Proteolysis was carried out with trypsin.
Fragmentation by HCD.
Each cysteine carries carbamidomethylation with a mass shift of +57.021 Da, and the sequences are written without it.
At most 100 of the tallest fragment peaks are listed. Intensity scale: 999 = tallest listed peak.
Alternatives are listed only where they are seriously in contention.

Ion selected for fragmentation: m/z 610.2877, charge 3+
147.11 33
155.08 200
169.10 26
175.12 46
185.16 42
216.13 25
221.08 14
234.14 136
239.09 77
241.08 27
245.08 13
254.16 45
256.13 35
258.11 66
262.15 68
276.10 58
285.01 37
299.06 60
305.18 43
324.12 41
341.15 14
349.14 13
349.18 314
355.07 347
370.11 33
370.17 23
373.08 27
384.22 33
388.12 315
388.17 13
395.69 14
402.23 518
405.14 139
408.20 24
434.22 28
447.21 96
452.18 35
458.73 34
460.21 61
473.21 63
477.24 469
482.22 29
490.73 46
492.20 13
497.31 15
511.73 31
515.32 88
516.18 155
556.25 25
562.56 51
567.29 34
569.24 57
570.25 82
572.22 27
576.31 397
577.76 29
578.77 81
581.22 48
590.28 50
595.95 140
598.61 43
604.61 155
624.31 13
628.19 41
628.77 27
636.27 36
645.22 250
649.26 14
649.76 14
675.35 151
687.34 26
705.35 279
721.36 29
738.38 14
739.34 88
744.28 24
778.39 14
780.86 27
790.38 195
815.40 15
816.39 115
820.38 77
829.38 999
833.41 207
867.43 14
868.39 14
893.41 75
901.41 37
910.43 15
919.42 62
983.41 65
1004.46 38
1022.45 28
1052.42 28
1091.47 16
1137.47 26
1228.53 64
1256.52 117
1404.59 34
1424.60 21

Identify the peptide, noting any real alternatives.
(carb)-KPRPSEGDEDCLPASK (0.99)

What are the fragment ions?
147.11  y1
234.14  y2
305.18  y3
402.23  y4
515.32  y5
675.35  y6
790.38  y7
395.69  y7(2+)
919.42  y8
460.21  y8(2+)
1091.47  y10
1404.59  y13
780.86  y14(2+)
829.38  y15(2+)
738.38  b6
577.76  b10(2+)
216.13  y2-18
384.22  y4-18
497.31  y5-18
901.41  y8-18
820.38  y15-18(2+)
721.36  b6-17
893.41  b8-17
447.21  b8-17(2+)
1022.45  b9-17
511.73  b9-17(2+)
1137.47  b10-17
569.24  b10-17(2+)
649.26  b11-17(2+)
604.61  precursor-17(3+)
256.13  internal PAS
567.29  internal PRPSE
624.31  internal PRPSEG
649.76  b11-17(2+) 13C

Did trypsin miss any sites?
Missed sites: 0.

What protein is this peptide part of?
Ribonuclease P protein subunit p30 (RPP30, P78346), residues 247 to 262.